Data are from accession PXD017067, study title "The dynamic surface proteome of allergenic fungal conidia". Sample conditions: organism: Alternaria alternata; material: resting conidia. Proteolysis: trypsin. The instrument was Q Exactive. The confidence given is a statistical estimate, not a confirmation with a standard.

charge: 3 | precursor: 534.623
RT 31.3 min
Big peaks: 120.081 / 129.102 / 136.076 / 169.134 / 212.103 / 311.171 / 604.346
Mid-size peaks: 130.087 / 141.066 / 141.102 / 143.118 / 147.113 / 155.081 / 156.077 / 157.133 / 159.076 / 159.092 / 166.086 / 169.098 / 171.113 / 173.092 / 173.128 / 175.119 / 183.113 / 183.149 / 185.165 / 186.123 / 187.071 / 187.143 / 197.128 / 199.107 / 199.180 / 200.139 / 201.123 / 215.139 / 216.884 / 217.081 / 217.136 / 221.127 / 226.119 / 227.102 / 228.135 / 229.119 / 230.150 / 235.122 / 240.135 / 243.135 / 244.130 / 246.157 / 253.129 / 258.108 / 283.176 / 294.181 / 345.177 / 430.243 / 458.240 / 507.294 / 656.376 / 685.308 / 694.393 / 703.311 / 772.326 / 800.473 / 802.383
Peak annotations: 120.081: imm(F), 129.102: y1-H2O, 130.087: y1-NH3, 147.113: y1, 159.076: a2, 187.071: b2, 197.128: y3++, 235.122: b5-H2O++, 244.130: b5++, 258.108: b3, 294.181: y2, 311.171: VPN internal, 345.177: TKD internal, 458.240: PNVF internal, 507.294: y4, 604.346: y5, 685.308: b7-H2O, 800.473: y7
Candidate sequences:
#1 GEATKDTVPVPNVFK: 99%
Chemical formula: C72H116N18O23
Monoisotopic mass: 1600.8461 Da
Share of listed intensity explained: 45%
Cleavages seen: 9 of 14
Observed mass: 1600.847 Da
Residues the ladder does not order: G1-E2, T4-K5, D6-V8, P9-V10